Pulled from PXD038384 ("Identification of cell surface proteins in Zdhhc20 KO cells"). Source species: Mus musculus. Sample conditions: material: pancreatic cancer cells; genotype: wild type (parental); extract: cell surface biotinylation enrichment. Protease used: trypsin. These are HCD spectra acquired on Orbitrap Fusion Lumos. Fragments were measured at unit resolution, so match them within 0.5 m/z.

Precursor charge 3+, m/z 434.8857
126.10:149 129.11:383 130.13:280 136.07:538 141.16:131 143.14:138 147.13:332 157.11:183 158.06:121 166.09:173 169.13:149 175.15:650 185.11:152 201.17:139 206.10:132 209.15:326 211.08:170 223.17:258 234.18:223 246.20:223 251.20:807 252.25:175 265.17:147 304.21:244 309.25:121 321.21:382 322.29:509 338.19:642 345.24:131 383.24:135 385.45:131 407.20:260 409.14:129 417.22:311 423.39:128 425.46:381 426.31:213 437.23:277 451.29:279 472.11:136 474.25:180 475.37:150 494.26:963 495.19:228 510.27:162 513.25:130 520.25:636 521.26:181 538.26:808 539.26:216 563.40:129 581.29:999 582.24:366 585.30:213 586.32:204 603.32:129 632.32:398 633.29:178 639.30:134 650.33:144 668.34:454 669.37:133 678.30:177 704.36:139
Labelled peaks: y1 +R = 175.15, y2 +Y = 338.19, y3 +V = 437.23, y4 +G = 494.26, y5 +S = 581.29, y6 +S = 668.34, y7 2+ +P = 383.24, b2 +LH = 251.20, b2 2+ = 126.10, b3 +A = 322.29, b4 +E = 451.29, b5 +S = 538.26, y1-H2O = 157.11, b3-H2O = 304.21, b5-H2O = 520.25, b7-H2O = 704.36, a2 = 223.17, a5 = 510.27, immonium Y = 136.07, y4 iso1 = 495.19, b5-H2O iso1 = 521.26, b5 iso1 = 539.26, y5 iso1 = 582.24, y6 iso1 = 669.37
Candidate peptides: {"LHAESPSSGVYR": "99%"}
Calculated monoisotopic mass: 1301.6364 Da
Cleavages seen: 10 of 11
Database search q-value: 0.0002
From protein: Immunoglobulin superfamily member 3 (Igsf3, Q6ZQA6)
Position in protein: 891-902
Taxon: Mus musculus
Neutral mass: 1301.635 Da